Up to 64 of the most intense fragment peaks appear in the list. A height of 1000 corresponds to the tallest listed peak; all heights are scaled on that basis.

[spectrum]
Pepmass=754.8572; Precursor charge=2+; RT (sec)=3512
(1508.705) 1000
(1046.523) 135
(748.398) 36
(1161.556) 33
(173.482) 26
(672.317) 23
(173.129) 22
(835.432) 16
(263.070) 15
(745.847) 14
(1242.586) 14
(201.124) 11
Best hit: SLM[Oxidation]DPNSPERVTF
How sure: 99%
Close rivals: none
Calculated monoisotopic mass: 1507.6977 Da
Precursor mass error: +1.4 ppm
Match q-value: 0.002
Observed mass: 1507.700 Da
Residues whose order the peaks leave open: S1-L2, P5-N6, P8-V11
Marked peaks:
748.398,y6
835.432,y7 +S
1046.523,y9 +PN
1161.556,y10 +D
201.124,b2 +SL
1242.586,b11
672.317,b12(2+) +T
173.129,a2
745.847,prec-18(2+)
1508.705,prec

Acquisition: Sample: Homo sapiens. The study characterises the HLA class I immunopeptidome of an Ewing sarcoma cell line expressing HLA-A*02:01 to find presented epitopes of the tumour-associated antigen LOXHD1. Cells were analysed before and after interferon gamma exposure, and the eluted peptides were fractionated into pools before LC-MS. Recorded for this sample: run type: fraction series; strain: SK-N-MC expressing HLA-A*02:01; material: cells; health: Ewing sarcoma; treatment: untreated; extract: HLA class I peptides (bb7.2 immunoprecipitation); fraction: 4. Data were acquired on peptides that had not been treated with a protease. The instrument was Orbitrap Fusion.